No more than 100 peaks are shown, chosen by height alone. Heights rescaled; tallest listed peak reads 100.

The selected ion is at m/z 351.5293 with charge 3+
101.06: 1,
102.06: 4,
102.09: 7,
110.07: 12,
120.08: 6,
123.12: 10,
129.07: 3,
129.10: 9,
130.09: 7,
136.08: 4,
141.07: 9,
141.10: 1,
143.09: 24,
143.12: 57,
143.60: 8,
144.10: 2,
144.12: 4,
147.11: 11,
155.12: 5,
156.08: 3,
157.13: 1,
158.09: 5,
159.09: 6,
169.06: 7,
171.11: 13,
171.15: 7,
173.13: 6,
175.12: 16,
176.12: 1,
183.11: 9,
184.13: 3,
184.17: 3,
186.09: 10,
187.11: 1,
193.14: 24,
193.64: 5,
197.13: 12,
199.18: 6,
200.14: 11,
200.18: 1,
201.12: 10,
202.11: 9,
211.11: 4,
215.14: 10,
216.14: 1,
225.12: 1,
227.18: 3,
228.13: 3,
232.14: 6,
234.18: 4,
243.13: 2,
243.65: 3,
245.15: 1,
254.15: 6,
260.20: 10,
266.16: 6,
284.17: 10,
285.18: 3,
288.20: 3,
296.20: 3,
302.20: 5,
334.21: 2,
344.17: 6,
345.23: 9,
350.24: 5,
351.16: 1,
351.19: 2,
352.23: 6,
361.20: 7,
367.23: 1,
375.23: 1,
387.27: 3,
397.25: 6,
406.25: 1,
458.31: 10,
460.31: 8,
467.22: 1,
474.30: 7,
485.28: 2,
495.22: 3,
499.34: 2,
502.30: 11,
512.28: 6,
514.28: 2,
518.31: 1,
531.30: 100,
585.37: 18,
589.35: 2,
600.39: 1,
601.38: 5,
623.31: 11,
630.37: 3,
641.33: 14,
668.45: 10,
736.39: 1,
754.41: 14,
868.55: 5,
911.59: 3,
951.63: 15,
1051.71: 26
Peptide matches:
1. ANILEDIHK | confident
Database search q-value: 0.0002
Identified fragments: E immonium (102.06), H immonium (110.07), y1-H2O (129.10), y1-NH3 (130.09), y1 (147.11), a2 (158.09), b2-NH3 (169.06), b2 (186.09), y2-H2O (266.16), y2 (284.17), y3 (397.25), y4 (512.28), y5-H2O (623.31), y5 (641.33), y6-H2O (736.39), y6 (754.41)

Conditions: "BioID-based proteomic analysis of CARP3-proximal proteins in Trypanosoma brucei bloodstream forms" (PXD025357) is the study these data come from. The biological material was derived from Trypanosoma brucei. Sample details: material: cells; time: bloodstream form. Digestion protease: trypsin. The data come from Q Exactive. The software merged each recognised isotope cluster into one peak at charge 1.